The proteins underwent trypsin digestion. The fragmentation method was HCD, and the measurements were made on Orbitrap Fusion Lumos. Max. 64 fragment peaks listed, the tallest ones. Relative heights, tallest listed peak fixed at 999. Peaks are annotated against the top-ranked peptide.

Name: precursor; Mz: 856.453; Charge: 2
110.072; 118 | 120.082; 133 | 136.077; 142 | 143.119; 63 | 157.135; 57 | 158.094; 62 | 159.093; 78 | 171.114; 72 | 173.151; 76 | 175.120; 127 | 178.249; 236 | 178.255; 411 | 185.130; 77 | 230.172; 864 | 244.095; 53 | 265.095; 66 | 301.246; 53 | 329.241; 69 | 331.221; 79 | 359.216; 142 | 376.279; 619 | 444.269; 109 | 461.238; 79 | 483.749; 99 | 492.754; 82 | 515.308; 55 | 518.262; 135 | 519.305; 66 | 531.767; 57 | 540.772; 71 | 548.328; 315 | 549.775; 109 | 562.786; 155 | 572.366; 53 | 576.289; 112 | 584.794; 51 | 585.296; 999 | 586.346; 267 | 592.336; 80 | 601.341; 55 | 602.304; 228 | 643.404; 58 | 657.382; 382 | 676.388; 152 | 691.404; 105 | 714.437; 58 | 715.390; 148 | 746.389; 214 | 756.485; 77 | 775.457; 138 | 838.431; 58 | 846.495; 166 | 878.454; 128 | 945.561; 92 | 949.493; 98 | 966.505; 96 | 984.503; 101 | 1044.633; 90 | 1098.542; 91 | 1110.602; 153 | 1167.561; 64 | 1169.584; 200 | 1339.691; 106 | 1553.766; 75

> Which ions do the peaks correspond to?
* 175.12 = y1 +R
* 1110.60 = y9
* 359.22 = b1 +[TMT6plex]-E
* 602.30 = b3 +QD
* 715.39 = b4 +I
* 878.45 = b5 +Y
* 949.49 = b6 +A
* 1167.56 = b7 +W[Dioxidation]
* 158.09 = y1-NH3
* 746.39 = y6-NH3
* 331.22 = a1
* 136.08 = immonium Y
* 159.09 = immonium W
* 230.17 = tag ion

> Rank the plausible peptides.
- [TMT6plex]-EQDIYAW[Dioxidation]IGSLR 90%

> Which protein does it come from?
Tryptophan synthase alpha chain (trpA, B8FVH7), residues 266 to 277.